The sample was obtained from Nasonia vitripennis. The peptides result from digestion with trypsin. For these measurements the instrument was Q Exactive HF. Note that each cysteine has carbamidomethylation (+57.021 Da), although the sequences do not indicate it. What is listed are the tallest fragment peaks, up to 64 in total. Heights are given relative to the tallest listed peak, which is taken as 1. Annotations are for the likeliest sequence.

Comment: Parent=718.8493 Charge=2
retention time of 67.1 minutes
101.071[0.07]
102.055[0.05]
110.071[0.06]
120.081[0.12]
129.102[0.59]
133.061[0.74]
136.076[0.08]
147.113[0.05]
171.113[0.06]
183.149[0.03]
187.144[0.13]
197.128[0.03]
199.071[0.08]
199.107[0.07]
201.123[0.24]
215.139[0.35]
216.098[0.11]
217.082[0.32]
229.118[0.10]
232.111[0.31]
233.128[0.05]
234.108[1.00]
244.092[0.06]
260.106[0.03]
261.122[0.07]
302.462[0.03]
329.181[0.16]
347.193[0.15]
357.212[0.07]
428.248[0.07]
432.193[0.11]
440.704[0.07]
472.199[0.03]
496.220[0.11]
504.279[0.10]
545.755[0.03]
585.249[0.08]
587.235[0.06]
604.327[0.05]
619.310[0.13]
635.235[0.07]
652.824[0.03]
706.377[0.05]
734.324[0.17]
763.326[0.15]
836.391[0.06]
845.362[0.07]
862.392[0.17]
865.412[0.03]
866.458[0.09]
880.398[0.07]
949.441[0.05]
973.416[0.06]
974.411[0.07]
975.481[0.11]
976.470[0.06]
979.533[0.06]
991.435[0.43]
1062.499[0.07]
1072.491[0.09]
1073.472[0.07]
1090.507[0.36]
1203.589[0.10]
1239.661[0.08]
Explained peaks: 133.061: y1 +N, 234.108: y2 +T, 347.193: y3 +L, 229.118: b2 +DL, 357.212: b3 +K, 504.279: b4 +F, 619.310: b5 +D, 432.193: b7^2 +DE, 991.435: b8 +Q, 496.220: b8^2, 1090.507: b9 +V, 545.755: b9^2, 1203.589: b10 +L, 652.824: b11^2 +T, 216.098: y2-H2O, 217.082: y2-NH3, 329.181: y3-H2O, 428.248: y4-H2O, 845.362: b7-H2O, 973.416: b8-H2O, 974.411: b8-NH3, 1072.491: b9-H2O, 1073.472: b9-NH3, 201.123: a2, 187.144: internal-LT-CO, 197.128: internal-LT-H2O, 215.139: internal-LT, 101.071: Q immonium, 102.055: E immonium, 120.081: F immonium
Likeliest peptide: DLKFDDEQVLTN [99%]
Molecular formula: C62H97N15O24; Monoisotopic mass: 1435.6831 Da; Precursor error: +0.7 ppm; Explained intensity: 63%; Cleavages seen: 9 of 11; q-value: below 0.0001; Precursor neutral mass: 1435.684 Da; Residues whose order the peaks leave open: D1-L2, D6-E7